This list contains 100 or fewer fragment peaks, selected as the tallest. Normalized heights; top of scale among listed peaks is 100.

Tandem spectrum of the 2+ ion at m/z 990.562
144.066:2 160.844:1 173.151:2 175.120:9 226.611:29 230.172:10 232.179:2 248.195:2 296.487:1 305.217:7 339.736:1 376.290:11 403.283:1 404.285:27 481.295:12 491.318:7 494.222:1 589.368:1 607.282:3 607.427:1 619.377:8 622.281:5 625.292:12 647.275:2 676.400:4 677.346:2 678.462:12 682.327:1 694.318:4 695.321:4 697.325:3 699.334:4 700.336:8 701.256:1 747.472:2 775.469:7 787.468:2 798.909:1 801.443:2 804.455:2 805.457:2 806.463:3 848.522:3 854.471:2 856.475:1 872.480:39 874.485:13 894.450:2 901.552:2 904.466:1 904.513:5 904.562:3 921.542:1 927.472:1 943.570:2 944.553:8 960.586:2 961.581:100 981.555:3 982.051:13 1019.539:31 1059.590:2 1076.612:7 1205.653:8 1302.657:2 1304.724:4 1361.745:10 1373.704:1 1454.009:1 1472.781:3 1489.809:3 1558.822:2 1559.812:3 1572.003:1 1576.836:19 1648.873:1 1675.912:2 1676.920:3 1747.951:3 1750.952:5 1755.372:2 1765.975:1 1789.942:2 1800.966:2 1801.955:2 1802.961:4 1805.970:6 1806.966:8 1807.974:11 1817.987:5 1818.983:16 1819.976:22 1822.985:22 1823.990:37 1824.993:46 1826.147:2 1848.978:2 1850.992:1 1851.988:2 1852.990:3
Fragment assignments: {"y1 +R": 175.120, "y2 +K[TMTpro]": 607.427, "y3 +A": 678.462, "y5 +PE": 904.562, "y6 +G": 961.581, "y6^2": 481.295, "y7 +D": 1076.612, "y8 +E": 1205.653, "y9 +V": 1304.724, "y10 +G": 1361.745, "y11 +Q": 1489.809, "y12 +S": 1576.836, "b1 +[TMTpro]-V": 404.285, "b2 +S": 491.318, "b3 +Q": 619.377, "b4 +G": 676.400, "b5 +V": 775.469, "b6 +E": 904.513, "b7 +D": 1019.539, "b10 +GPE": 1302.657, "b11 +A": 1373.704, "y6-18": 943.570, "y6-17": 944.553, "y7-17": 1059.590, "y11-17": 1472.781, "y12-18": 1558.822, "y12-17": 1559.812, "a1": 376.290, "a5": 747.472, "prec-18^2": 981.555, "prec-17^2": 982.051, "whole tag": 305.217}
ID: [TMTpro]-VSQGVEDGPEAK[TMTpro]R, 0.99
PTMs: a TMTpro tag on the N-terminus and a TMTpro tag on K12
Chemical formula: C72[13C]14H144N20[15N]4O28
Monoisotopic mass: 1979.0933 Da
Intensity explained: 46%
Backbone bonds with an ion: 11 of 12
Species: Mus musculus
Measured neutral mass: 1979.109 Da
Stretches of unproven order: P9-E10

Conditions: The material is from Mus musculus. Neocortex tissue fractions run on short gels, in-gel trypsin digestion, TMT 18-plex labelling, pooling, basic pH reverse phase fractionation, nano C18 LC-MS/MS (90 min gradient) in data-dependent HCD mode on an Orbitrap. Sample details: run type: fraction series; material: neocortex; fraction: basic pH fraction 54. Enzyme: trypsin. MS/MS on Orbitrap Exploris 480, fragmentation by HCD.